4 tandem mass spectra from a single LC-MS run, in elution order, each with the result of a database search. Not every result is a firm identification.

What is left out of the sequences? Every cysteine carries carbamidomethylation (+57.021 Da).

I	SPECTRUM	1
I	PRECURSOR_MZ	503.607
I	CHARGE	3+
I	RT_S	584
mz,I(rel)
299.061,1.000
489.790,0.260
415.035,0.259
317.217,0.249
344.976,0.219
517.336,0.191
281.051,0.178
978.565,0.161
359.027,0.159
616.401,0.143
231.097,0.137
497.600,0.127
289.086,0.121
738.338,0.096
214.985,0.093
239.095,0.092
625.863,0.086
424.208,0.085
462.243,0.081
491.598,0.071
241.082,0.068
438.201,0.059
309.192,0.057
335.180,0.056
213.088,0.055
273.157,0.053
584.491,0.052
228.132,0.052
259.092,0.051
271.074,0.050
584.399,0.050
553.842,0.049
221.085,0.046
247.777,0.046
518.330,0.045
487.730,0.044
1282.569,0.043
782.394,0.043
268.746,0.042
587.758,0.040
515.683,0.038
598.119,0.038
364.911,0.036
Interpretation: EESGKPGAHVTVK(ac)K
Assignment confidence: fair, 80%
Other candidates: EESGKPGAHVTVKK(ac) (speculative, 5%)
These differ only in where the modification sits.
Interpreted peaks for the first candidate: 231.097 is a2+ | 241.082 is b2-H2O+ | 259.092 is b2+ | 273.157 is internal SGK | 317.217 is y2+ | 438.201 is b9-H2O++ | 462.243 is internal PGAHV | 489.790 is y9++ | 497.600 is precursor-H2O+++ | 517.336 is y4+ | 553.842 is y10++ | 616.401 is y5+ | 625.863 is y12++ | 738.338 is b8-H2O+ | 978.565 is y9+

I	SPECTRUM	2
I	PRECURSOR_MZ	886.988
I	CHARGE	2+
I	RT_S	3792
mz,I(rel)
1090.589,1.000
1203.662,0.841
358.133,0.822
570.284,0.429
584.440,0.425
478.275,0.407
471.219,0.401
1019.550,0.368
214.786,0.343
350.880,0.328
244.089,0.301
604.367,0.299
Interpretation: DGANIVIAAK(ac)TAQPHPK
Assignment confidence: good, 90%
Other candidates: -
Interpreted peaks: 244.089 is b3+ | 358.133 is b4+ | 471.219 is b5+ | 478.275 is y4+ | 570.284 is b6+ | 1019.550 is y9+ | 1090.589 is y10+ | 1203.662 is y11+

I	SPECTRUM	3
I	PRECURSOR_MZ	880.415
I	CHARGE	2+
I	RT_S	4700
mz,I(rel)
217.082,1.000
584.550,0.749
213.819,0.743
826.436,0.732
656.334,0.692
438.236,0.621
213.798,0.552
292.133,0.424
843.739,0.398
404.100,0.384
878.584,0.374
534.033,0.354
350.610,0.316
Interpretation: SEIDM(ox)NDIK(ac)AFYQK
Assignment confidence: good, 90%
Other candidates: -
Interpreted peaks: 217.082 is b2+ | 438.236 is y3+ | 656.334 is y5+ | 826.436 is y6+

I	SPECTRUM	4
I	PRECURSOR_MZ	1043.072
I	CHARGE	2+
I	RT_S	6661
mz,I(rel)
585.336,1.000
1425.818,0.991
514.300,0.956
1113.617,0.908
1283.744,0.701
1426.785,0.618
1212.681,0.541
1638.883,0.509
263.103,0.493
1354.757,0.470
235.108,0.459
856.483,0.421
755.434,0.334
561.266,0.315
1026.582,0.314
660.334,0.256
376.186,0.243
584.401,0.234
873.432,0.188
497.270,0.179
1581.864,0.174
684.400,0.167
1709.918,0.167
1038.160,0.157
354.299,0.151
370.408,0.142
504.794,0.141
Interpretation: DFLAGGVAAAVSK(ac)TAVAPIER
Assignment confidence: firm, 99%
Other candidates: -
Interpreted peaks: 235.108 is a2+ | 263.103 is b2+ | 376.186 is b3+ | 497.270 is y4-NH3+ | 514.300 is y4+ | 561.266 is b6+ | 585.336 is y5+ | 660.334 is b7+ | 684.400 is y6+ | 755.434 is y7+ | 856.483 is y8+ | 873.432 is b10+ | 1026.582 is y9+ | 1113.617 is y10+ | 1212.681 is y11+ | 1283.744 is y12+ | 1354.757 is y13+ | 1425.818 is y14+

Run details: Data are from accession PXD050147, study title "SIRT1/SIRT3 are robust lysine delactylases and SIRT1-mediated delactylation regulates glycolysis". The sample analysed here came from Homo sapiens. Sample conditions: strain: HepG2; material: cells; health: hepatoblastoma; genotype: wild type; extract: lysine acetylation peptide enrichment (pan anti-Kac). Proteins were proteolysed with trypsin. Precursors were fragmented using HCD; instrument: Q Exactive HF.